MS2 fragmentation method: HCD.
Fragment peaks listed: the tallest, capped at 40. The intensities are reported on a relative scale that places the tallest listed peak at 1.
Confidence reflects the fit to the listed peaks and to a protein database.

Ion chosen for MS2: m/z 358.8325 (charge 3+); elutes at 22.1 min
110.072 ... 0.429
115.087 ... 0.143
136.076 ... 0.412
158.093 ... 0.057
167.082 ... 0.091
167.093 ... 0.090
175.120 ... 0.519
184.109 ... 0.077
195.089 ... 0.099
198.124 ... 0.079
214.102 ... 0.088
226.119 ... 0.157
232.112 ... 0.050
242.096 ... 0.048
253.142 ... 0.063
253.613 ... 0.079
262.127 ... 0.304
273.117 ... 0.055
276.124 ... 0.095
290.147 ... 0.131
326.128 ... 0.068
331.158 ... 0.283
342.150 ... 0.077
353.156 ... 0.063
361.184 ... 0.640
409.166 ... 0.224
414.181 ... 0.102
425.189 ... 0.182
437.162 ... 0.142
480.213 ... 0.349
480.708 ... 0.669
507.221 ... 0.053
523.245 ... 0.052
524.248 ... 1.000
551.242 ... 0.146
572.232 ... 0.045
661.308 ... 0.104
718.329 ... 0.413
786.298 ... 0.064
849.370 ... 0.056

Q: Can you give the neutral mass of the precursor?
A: The expression (m/z − 1.00728) × 3 evaluates to 1073.476 Da.

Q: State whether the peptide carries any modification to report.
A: Negative.

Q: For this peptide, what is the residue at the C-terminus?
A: Arginine, R.

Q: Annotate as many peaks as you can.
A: {"y1 +R": 175.120, "y2 +D": 290.147, "y3 +A": 361.184, "y4 +Y": 524.248, "y5 +H": 661.308, "y5²⁺": 331.158, "y6 +G": 718.329, "y7 +M": 849.370, "y7²⁺": 425.189, "b2 +PQ": 226.119, "b4 +MG": 414.181, "b5 +H": 551.242, "b5²⁺": 276.124, "y1-NH3": 158.093, "y2-NH3": 273.117, "y4-NH3": 507.221, "y8-H2O²⁺": 480.213, "y8-NH3²⁺": 480.708, "a2": 198.124, "a5": 523.245, "precursor-NH3³⁺": 353.156, "int GH-CO": 167.093, "int GH": 195.089, "int MGH": 326.128, "imm(H)": 110.072, "imm(Y)": 136.076}

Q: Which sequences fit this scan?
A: PQMGHYADR
Est. probability: 99%
Lower-ranked matches: -